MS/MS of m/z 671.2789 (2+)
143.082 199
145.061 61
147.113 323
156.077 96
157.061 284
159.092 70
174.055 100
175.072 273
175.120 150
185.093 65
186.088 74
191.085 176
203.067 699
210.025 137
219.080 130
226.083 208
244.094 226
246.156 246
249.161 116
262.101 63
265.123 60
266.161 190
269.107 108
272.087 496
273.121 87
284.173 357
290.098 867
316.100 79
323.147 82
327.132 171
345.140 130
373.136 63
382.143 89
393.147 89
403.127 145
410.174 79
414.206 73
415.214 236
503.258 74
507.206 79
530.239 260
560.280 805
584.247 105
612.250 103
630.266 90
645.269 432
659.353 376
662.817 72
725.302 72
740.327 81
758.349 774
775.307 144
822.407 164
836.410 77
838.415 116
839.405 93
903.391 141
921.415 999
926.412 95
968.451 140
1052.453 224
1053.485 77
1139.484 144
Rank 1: SDSMYLDDMHK, confident, 99%
Mods: none | Chemical formula: C55H84N14O21S2 | Calculated mass: 1340.5377 Da | Precursor mass error: +4.1 ppm | Bonds covered: 9 of 10 | Measured neutral mass: 1340.543 Da | Order taken from the database: S1-D2
Identified fragments: [(147.113, "y1"), (175.072, "a2"), (191.085, "int(SM-CO)"), (203.067, "b2"), (219.080, "int(SM)"), (262.101, "a3"), (266.161, "y2-H2O"), (269.107, "int(MH)"), (272.087, "b3-H2O"), (284.173, "y2"), (290.098, "b3"), (382.143, "int(SMY)"), (403.127, "b4-H2O"), (415.214, "y3"), (507.206, "int(YLDD)"), (530.239, "y4"), (645.269, "y5"), (758.349, "y6"), (921.415, "y7"), (1052.453, "y8"), (1139.484, "y9")]

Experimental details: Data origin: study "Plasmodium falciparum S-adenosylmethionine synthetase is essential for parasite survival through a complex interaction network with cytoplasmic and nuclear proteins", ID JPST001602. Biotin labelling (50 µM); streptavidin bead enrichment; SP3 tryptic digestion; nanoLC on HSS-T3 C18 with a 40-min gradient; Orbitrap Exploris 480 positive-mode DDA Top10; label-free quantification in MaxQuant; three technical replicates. For digestion, trypsin was used. MS2 fragmentation method: HCD.